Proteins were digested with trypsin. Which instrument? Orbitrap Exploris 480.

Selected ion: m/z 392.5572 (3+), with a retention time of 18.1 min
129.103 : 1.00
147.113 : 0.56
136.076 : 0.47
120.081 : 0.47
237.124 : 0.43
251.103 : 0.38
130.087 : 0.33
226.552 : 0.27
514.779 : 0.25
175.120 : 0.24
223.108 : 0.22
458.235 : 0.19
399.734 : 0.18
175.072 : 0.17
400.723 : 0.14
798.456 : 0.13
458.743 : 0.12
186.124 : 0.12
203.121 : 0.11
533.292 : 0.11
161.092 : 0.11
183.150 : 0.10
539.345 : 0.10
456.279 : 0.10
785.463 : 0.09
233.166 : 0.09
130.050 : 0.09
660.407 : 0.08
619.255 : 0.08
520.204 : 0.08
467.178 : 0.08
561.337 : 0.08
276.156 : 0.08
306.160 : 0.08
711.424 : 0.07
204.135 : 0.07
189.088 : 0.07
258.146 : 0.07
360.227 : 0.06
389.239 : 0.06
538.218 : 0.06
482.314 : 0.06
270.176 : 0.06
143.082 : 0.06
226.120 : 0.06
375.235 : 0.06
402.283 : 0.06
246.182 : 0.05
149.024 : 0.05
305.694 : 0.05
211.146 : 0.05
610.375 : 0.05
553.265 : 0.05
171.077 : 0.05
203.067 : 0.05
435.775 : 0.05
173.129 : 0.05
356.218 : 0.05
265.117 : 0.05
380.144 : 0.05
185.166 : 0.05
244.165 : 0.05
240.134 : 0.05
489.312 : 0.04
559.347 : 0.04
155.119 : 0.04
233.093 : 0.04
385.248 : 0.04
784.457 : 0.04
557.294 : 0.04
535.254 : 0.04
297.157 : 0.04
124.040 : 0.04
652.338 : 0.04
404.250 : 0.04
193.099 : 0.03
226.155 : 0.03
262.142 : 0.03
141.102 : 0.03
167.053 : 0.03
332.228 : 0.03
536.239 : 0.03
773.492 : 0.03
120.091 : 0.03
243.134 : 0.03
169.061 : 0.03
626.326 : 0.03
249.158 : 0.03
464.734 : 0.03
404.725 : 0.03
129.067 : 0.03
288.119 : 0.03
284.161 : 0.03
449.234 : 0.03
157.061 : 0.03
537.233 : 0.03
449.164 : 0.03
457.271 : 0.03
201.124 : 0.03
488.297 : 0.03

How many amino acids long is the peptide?
A total of 10 residues.

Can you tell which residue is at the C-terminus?
R (arginine).

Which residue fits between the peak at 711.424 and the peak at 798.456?
The gap comes to 87.032. The residue that fits is serine (S), residue mass 87.032.

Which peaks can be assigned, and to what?
| m/z | ion |
|---|---|
| 175.120 | y1 +R |
| 402.283 | y3 +VK |
| 539.345 | y4 +H |
| 270.176 | y4^2+ |
| 610.375 | y5 +A |
| 305.694 | y5^2+ |
| 711.424 | y6 +T |
| 356.218 | y6^2+ |
| 798.456 | y7 +S |
| 399.734 | y7^2+ |
| 456.279 | y8^2+ +L |
| 265.117 | b2 +TY |
| 237.124 | a2 |
| 136.076 | Y immonium |

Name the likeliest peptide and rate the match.
TYLSTAHVKR - 0.99